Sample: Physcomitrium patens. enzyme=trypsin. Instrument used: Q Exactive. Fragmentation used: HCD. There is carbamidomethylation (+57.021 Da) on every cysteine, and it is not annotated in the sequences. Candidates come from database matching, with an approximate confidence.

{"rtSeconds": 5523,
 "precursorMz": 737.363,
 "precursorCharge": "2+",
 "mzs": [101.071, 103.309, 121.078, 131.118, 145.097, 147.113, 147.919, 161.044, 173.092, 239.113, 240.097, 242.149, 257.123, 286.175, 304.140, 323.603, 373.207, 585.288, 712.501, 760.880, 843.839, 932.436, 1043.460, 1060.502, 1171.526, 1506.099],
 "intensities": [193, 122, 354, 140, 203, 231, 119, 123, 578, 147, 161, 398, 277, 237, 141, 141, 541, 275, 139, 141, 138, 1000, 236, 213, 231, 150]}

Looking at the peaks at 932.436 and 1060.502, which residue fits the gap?
The peaks are 128.066 apart, matching glutamine (Q) with residue mass 128.059.

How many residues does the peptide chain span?
It contains 13 residues.

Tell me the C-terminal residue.
K = lysine.

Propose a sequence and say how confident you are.
TALQQPSYPDPEK (high)

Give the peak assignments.
y8	932.436
b2	173.092
y3	373.207
internal LQ	242.149
internal QQ	257.123
y5	585.288
b3	286.175
y9-17	1043.460
y1	147.113
y10-17	1171.526
y9	1060.502
a2	145.097
imm Q	101.071

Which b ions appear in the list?
b2 and b3.

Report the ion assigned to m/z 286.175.
The signal at m/z 286.175 corresponds to b3, namely the first 3 residues (TAL), charge 1+.

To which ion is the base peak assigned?
You are looking at y8 at m/z 932.436, which corresponds to the last 8 residues (PSYPDPEK), charge 1+.

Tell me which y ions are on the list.
y1, y3, y5, y8 and y9.